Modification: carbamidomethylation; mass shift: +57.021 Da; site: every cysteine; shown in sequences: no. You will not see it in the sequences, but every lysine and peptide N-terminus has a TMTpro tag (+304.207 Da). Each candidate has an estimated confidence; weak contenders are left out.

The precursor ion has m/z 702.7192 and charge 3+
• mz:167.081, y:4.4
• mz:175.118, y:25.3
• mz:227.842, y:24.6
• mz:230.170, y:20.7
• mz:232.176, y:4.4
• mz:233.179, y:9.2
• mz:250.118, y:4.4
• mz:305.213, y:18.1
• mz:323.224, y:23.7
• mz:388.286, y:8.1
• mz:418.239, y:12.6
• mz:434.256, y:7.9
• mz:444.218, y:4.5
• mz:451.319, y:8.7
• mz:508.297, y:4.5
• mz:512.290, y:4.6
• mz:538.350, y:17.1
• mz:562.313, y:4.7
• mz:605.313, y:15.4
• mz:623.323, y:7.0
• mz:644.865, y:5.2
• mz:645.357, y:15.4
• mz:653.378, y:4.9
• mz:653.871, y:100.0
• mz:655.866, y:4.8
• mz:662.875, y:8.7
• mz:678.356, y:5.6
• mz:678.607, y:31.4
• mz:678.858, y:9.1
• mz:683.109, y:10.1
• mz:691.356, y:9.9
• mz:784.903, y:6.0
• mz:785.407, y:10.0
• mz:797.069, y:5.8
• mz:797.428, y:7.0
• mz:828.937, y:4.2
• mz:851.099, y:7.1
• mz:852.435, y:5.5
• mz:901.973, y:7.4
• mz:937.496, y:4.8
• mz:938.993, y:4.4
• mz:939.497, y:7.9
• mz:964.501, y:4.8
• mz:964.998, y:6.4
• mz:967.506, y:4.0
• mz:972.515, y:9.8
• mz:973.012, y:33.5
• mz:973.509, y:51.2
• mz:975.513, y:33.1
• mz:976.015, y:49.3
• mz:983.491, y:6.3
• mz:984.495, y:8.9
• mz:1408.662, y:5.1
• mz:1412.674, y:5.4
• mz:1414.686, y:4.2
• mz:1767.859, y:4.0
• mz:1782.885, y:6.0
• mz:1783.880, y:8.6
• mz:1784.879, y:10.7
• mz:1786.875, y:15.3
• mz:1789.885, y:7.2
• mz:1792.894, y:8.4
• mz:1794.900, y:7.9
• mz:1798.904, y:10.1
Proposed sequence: EQEKGEGSDSK (confidence 0.90)
Mods: only the fixed ones
Molecular formula: C70[13C]21H151N17[15N]6O32
Calculated mass: 2105.1422 Da
Precursor mass error: -3.1 ppm
Intensity explained: 12%
Bond coverage: 8 of 10
Protein match: La-related protein 1 (LARP1, Q6PKG0)
Residues: 208-218
Protein's organism: Homo sapiens
Neutral mass: 2105.136 Da
Ion assignments: tag ion = 305.213 | y_2+ = 538.350 | b_9++ iso1 = 785.407 | b_3+ = 691.356 | y_1+ = 451.319 | b_1+ = 434.256 | y_5+ = 797.428 | y_7+ = 983.491 | b_9++ = 784.903 | y_3+ = 653.378 | b_2+ = 562.313

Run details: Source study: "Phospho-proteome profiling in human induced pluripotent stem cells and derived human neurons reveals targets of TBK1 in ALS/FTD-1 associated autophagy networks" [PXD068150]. Origin (species): Homo sapiens. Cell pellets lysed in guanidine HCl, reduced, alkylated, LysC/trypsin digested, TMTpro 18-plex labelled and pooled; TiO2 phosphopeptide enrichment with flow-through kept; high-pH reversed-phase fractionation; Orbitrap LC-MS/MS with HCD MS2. Conditions of this sample: method: TMTpro 18-plex, Orbitrap HCD MS2. Cleavage enzyme: trypsin. The method of fragmentation was HCD.